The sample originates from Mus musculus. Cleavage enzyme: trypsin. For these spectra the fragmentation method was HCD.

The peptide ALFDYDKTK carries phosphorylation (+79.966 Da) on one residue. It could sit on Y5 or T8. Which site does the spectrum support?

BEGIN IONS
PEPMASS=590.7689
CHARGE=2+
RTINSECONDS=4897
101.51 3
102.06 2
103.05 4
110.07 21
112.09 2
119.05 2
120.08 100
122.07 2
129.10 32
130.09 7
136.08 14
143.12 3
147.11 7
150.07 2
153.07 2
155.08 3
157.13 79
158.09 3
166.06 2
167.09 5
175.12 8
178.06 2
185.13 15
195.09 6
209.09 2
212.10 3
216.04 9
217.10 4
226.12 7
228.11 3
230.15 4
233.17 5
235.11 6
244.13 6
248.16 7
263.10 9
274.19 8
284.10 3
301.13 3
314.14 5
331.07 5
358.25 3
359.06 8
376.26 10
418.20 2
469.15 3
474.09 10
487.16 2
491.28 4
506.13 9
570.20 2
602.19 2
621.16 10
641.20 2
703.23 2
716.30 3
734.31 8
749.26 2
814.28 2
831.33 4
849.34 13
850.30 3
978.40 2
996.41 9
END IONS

Ion evidence (y2 at 248.16, y3 at 376.26 and y4 at 491.28) fits Y5, not T8. site: Y5 | peptide: ALFDY[Phospho]DKTK.

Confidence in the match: very high
Ions assigned:
147.11	y1
248.16	y2
376.26	y3
491.28	y4
734.31	y5
849.34	y6
996.41	y7
185.13	b2
129.10	y1-H2O
130.09	y1-NH3
230.15	y2-H2O
358.25	y3-H2O
716.30	y5-H2O
831.33	y6-H2O
978.40	y7-H2O
157.13	a2
235.11	int FD-CO
244.13	int DK
263.10	int FD
331.07	int DY[Phospho]-CO
359.06	int DY[Phospho]
474.09	int DY[Phospho]D
487.16	int Y[Phospho]DK
506.13	int FDY[Phospho]
602.19	int DY[Phospho]DK
621.16	int FDY[Phospho]D
120.08	imm F
136.08	imm Y
216.04	imm Y(ph)